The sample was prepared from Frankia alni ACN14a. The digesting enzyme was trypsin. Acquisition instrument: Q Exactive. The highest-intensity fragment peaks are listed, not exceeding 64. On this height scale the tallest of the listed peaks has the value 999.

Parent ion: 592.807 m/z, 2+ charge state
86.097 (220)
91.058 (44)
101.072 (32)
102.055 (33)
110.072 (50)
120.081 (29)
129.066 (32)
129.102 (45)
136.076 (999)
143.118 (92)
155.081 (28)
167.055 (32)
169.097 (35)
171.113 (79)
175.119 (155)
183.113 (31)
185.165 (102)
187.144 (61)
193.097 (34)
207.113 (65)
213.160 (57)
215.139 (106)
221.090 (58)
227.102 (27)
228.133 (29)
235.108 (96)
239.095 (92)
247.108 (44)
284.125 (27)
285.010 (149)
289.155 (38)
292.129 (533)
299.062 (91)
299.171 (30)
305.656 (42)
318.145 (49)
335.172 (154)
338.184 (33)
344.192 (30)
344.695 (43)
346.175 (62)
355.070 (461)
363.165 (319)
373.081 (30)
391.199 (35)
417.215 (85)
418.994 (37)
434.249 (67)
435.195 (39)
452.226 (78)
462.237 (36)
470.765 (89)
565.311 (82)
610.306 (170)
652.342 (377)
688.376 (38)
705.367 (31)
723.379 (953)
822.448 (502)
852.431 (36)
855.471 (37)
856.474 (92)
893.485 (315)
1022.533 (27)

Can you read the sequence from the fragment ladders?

A precursor at m/z 592.807 with charge 2+ means a neutral mass of 1183.599 Da.

y series from the C-terminal end, starting value H2O + H+ (19.018):
y1 175.119: +156.101 = R
y2 338.184: +163.065 = Y
y3 452.226: +114.042 = N
y4 565.311: +113.085 = L/I
y5 652.342: +87.031 = S
y6 723.379: +71.037 = A
y7 822.448: +99.069 = V
y8 893.485: +71.037 = A
Difference between MH+ and the last y ion: 291.12 = a gap consistent with Q + Y

From the N-terminus, the b series, with one proton (1.007) as its origin:
b 129.066: +128.059 = a gap consistent with Q, or A + G
b 292.129: +163.063 = Y
b 363.165: +71.036 = A
b 462.237: +99.072 = V

That gives [128.059 Da]YAVASLNYR; these steps do not settle the rest. L = Leu or Ile.

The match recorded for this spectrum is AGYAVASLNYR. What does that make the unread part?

128.059: AG, 128.059 by calculation
Its calculated mass is 1183.599 Da, and the precursor gives 1183.599.

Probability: 99%
Peak labels: 136.076 -> Y immonium, 723.379 -> y6, 292.129 -> b3, 822.448 -> y7, 652.342 -> y5, 363.165 -> b4, 893.485 -> y8, 86.097 -> L/I immonium, 175.119 -> y1, 335.172 -> a4, 235.108 -> internal-YA, 143.118 -> internal-AV-CO, 565.311 -> y4, 171.113 -> internal-AV, 452.226 -> y3, 207.113 -> internal-YA-CO, 221.090 -> internal-GY, 435.195 -> y3-NH3, 462.237 -> b5, 391.199 -> internal-LNY, 193.097 -> internal-GY-CO, 338.184 -> y2, 129.066 -> b2, 101.072 -> a2, 705.367 -> y6-H2O, 228.133 -> internal-LN